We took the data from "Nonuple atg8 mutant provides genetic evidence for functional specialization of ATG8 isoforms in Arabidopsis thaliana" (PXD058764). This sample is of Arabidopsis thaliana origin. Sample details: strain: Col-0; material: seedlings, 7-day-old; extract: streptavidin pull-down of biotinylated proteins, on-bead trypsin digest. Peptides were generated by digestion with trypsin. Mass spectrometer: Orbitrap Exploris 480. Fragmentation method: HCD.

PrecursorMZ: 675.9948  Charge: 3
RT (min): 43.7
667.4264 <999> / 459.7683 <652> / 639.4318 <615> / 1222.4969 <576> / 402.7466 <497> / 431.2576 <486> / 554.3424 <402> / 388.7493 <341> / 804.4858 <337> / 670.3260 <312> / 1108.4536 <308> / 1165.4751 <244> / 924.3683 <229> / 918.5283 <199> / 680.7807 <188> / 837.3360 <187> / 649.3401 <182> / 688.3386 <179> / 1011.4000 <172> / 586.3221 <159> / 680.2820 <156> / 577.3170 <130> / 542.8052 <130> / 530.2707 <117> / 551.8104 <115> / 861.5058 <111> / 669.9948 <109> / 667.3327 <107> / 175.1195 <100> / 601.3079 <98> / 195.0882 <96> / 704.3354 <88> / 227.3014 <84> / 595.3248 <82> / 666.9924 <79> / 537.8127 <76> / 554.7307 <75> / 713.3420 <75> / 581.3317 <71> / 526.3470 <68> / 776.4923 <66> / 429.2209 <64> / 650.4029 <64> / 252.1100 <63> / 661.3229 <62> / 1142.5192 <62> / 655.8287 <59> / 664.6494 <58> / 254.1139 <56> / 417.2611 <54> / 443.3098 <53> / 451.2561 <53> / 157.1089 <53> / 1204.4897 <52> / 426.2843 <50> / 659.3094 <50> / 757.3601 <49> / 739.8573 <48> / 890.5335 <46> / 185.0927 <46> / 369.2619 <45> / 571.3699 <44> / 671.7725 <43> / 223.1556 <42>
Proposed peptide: RVLGQLHGGPSSC[+45.9877]SATGT[-18.0106]NR (prob. 70%) / RVLGQLHGGPSSC[+45.9877]SAT[-18.0106]GTNR (prob. 15%) / anything else (prob. 15%)
Localization is not certain.
Ion assignments, assuming the first:
157.1089: y1-H2O
175.1195: y1
185.0927: PS internal
195.0882: HG internal
252.1100: HGG internal
369.2619: b3
402.7466: b7²⁺
426.2843: b4
429.2209: y4
431.2576: b8²⁺
451.2561: b9-NH3²⁺
459.7683: b9²⁺
526.3470: a5
530.2707: y5
542.8052: b11-H2O²⁺
551.8104: b11²⁺
554.3424: b5
554.7307: y11²⁺
586.3221: b12-H2O²⁺
595.3248: b12²⁺
601.3079: y6
639.4318: a6
650.4029: b6-NH3
667.4264: b6
669.9948: parent-H2O³⁺
670.3260: parent-NH3³⁺
671.7725: y14-NH3²⁺
680.2820: y14²⁺
680.7807: y14²⁺+i
688.3386: y7
704.3354: b14-H2O²⁺
713.3420: b14²⁺
739.8573: b15-H2O²⁺
776.4923: a7
804.4858: b7
837.3360: y8
861.5058: b8
890.5335: a9
918.5283: b9
924.3683: y9
1011.4000: y10
1108.4536: y11
1165.4751: y12
1204.4897: y13-H2O
1222.4969: y13